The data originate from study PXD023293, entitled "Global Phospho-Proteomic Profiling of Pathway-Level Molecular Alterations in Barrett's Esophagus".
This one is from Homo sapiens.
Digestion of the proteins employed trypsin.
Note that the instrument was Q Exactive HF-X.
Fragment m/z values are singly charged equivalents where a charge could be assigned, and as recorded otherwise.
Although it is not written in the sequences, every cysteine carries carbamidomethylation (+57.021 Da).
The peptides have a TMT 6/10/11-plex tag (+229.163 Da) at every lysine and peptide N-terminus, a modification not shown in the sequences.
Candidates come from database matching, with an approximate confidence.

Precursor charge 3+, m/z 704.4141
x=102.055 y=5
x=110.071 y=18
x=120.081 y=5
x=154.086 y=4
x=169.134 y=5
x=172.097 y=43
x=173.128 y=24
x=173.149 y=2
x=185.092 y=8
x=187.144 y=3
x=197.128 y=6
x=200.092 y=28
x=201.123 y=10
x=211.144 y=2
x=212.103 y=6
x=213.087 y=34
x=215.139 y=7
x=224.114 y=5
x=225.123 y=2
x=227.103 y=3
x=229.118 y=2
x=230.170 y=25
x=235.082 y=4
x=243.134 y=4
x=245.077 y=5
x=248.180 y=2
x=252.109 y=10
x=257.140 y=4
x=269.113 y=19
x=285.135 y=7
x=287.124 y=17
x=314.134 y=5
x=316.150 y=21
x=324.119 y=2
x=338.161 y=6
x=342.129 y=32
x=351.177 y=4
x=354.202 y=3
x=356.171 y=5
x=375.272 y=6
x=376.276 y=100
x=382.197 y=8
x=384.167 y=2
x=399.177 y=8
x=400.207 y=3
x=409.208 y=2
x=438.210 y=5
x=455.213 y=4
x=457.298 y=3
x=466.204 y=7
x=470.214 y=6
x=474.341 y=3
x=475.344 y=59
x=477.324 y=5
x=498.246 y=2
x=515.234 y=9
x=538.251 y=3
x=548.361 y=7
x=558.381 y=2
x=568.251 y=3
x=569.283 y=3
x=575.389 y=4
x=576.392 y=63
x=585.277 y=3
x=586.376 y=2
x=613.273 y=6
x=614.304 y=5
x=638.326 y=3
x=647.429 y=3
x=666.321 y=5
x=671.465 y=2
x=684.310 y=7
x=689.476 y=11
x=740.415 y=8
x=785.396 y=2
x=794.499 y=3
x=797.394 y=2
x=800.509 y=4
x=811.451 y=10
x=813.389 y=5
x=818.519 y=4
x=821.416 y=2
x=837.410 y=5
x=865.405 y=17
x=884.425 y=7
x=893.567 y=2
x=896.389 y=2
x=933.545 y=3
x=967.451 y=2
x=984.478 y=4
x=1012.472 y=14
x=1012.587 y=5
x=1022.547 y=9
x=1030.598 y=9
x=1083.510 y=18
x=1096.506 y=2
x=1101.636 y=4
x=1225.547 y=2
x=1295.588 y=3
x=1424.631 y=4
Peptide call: LNPADAPNPVVFVATK
Chance of being right: 99%
Mods: only the fixed ones
Chemical formula: C92[13C]8H161N21[15N]2O26
Cleavages seen: 10 of 15
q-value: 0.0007
Source protein: Metastasis-associated protein MTA2 (MTA2, O94776)
Protein's organism: Homo sapiens
Neutral mass: 2110.220 Da
Annotated peaks: y1+ 376.276 | whole tag 230.170 | b6+ 811.451 | b8+ 1022.547 | b5+ 740.415 | y3+ 548.361 | F immonium 120.081 | y2+ 477.324 | b2+ 457.298 | y5+ 794.499 | y4+ 647.429 | y6+ 893.567